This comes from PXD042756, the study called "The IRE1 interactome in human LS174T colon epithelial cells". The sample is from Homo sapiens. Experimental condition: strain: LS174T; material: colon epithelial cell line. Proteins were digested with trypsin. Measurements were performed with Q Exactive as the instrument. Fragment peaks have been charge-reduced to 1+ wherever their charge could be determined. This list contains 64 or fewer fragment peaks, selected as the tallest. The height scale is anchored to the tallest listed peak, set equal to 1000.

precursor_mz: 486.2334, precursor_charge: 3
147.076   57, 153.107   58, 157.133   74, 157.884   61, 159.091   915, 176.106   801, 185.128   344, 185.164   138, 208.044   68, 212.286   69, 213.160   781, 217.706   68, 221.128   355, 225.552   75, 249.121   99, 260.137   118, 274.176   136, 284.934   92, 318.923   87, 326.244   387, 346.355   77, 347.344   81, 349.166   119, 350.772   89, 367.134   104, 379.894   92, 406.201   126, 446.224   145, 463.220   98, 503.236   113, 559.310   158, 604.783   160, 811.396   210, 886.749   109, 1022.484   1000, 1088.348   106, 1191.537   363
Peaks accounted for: 349.17 = y3 +SDK; 446.22 = y4 +P; 559.31 = y5 +L; 811.40 = y7 +HD; 406.20 = y7(2+); 463.22 = y8(2+) +N; 1022.48 = y9 +P; 604.78 = y10(2+) +W; 249.12 = b2 +FT; 503.24 = y9-NH3(2+); 1191.54 = y10-NH3; 221.13 = a2; 367.13 = NHD internal; 159.09 = imm(W)
Call: FTWPNHDLPSDK, confident, 99%
Modifications: none
Elemental formula: C67H93N17O20
Calculated monoisotopic mass: 1455.6783 Da
Error: +0.1 ppm
Matched intensity: 50%
Bonds covered: 7 of 11
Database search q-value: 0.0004
Neutral mass: 1455.678 Da
Stretches of unproven order: F1-T2, H6-D7, S10-K12